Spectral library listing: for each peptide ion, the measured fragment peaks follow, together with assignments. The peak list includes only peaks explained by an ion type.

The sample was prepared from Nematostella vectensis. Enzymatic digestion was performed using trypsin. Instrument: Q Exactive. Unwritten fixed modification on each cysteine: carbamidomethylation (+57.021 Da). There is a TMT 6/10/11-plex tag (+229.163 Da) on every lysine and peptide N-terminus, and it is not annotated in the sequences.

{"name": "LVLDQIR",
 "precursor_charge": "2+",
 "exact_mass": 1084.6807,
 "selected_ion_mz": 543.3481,
 "mass_to_charge": [101.07, 112.09, 158.09, 175.12, 213.16, 229.12, 230.17, 244.09, 271.18, 288.20, 315.26, 357.17, 398.25, 414.33, 416.26, 442.32, 514.26, 531.29, 555.40, 644.37, 670.43, 743.44, 770.49, 798.49],
 "rel": [12.4, 9.9, 25.2, 85.2, 3.2, 7.4, 63.3, 7.1, 10.8, 6.1, 20.2, 6.5, 8.9, 5.5, 89.7, 48.2, 4.8, 5.9, 27.8, 12.3, 100.0, 30.7, 9.0, 40.2],
 "assignment": ["imm. Q", "imm. R-NH3", "y1-NH3", "y1", "internal VL", "internal LD", "intact tag", "internal DQ", "y2-NH3", "y2", "a1", "internal LDQ", "y3-H2O", "a2", "y3", "b2", "y4-NH3", "y4", "b3", "y5", "b4", "y6", "a5", "b5"]}
Chance of being right: 99%

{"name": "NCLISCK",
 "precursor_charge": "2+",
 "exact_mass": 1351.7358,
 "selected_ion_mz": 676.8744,
 "mass_to_charge": [133.04, 230.17, 246.13, 274.12, 316.22, 344.21, 376.27, 476.25, 504.24, 536.30, 589.33, 600.30, 605.32, 617.32, 623.34, 667.87, 702.41, 713.38, 730.41, 736.42, 789.45, 799.43, 817.44, 849.50, 949.48, 959.46, 977.47, 1009.53],
 "rel": [2.1, 100.0, 2.2, 3.1, 9.1, 28.6, 26.1, 16.5, 39.2, 21.7, 17.9, 2.1, 2.4, 47.5, 63.9, 6.8, 8.6, 1.6, 41.8, 31.7, 2.3, 2.3, 14.9, 15.2, 4.3, 2.5, 5.9, 18.4],
 "assignment": ["imm. C(cam)", "intact tag", "internal CL-CO", "internal CL", "a1", "b1", "y1", "a2", "b2", "y2", "a3", "b3-NH3", "y3-H2O", "b3", "y3", "parent-H2O++", "a4", "b4-NH3", "b4", "y4", "a5", "b5-H2O", "b5", "y5", "a6", "b6-H2O", "b6", "y6"]}
Chance of being right: 99%

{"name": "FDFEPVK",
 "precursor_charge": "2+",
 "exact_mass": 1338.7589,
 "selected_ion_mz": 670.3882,
 "mass_to_charge": [102.05, 120.08, 169.13, 197.13, 230.17, 277.12, 349.24, 359.25, 376.27, 377.24, 475.34, 492.26, 554.38, 572.39, 611.34, 639.33, 661.38, 683.42, 701.44, 740.38, 768.37, 848.50, 865.42, 936.50, 963.53, 964.49],
 "rel": [2.7, 14.9, 2.0, 2.0, 100.0, 1.7, 13.2, 2.3, 50.1, 17.4, 6.1, 66.3, 2.7, 83.8, 9.4, 14.1, 5.6, 5.6, 8.6, 20.1, 48.7, 19.6, 8.9, 6.8, 13.1, 6.2],
 "assignment": ["imm. E", "imm. F", "internal PV-CO", "internal PV", "intact tag", "internal FE", "a1", "y1-NH3", "y1", "b1", "y2", "b2", "y3-H2O", "y3", "a3", "b3", "parent-H2O++", "y4-H2O", "y4", "a4", "b4", "y5", "b5", "a6", "y6", "b6"]}
Chance of being right: 99%

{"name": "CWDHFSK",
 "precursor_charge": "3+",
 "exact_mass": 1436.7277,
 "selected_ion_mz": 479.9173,
 "mass_to_charge": [110.07, 120.08, 159.09, 225.10, 230.17, 253.09, 257.14, 285.13, 376.27, 390.20, 445.30, 463.31, 473.91, 531.74, 548.28, 576.28, 592.36, 610.37, 691.30, 747.43, 800.37, 810.35, 828.36],
 "rel": [100.0, 31.0, 2.3, 2.8, 19.6, 1.4, 3.0, 2.4, 14.0, 10.6, 1.9, 53.7, 1.9, 1.2, 8.0, 5.7, 2.0, 33.0, 66.6, 5.8, 29.2, 7.1, 21.2],
 "assignment": ["imm. H", "imm. F", "imm. W", "internal DH-CO", "intact tag", "internal DH", "internal HF-CO", "internal HF", "y1", "b1", "y2-H2O", "y2", "parent-H2O+++", "b6++", "a2", "b2", "y3-H2O", "y3", "b3", "y4", "a4", "b4-H2O", "b4"]}
Chance of being right: 99%

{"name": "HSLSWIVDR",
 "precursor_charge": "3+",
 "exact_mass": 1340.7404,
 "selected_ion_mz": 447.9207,
 "mass_to_charge": [110.07, 112.09, 158.09, 159.09, 173.13, 175.12, 185.16, 201.12, 213.16, 230.17, 272.17, 273.12, 290.14, 300.17, 339.23, 367.23, 372.19, 387.20, 426.26, 436.25, 454.26, 485.27, 502.30, 539.35, 549.33, 567.34, 626.38, 636.36, 654.37, 671.35, 688.37, 757.39, 775.41, 812.46, 822.44, 840.45],
 "rel": [11.3, 5.7, 9.0, 95.1, 8.4, 100.0, 7.7, 3.6, 3.1, 33.0, 10.8, 20.5, 13.9, 4.1, 19.7, 63.6, 9.6, 3.9, 19.3, 33.0, 87.6, 3.5, 64.9, 36.4, 9.8, 27.4, 5.3, 35.3, 42.2, 5.8, 23.9, 3.3, 31.2, 5.9, 4.9, 3.0],
 "assignment": ["imm. H", "imm. R-NH3", "y1-NH3", "imm. W", "internal SL-CO", "y1", "internal IV-CO", "internal SL", "internal IV", "intact tag", "internal WI-CO", "y2-NH3", "y2", "internal WI", "a1", "b1", "y3-NH3", "internal LSW", "a2", "b2-H2O", "b2", "y4-NH3", "y4", "a3", "b3-H2O", "b3", "a4", "b4-H2O", "b4", "y5-NH3", "y5", "y6-H2O", "y6", "a5", "b5-H2O", "b5"]}
Chance of being right: 99%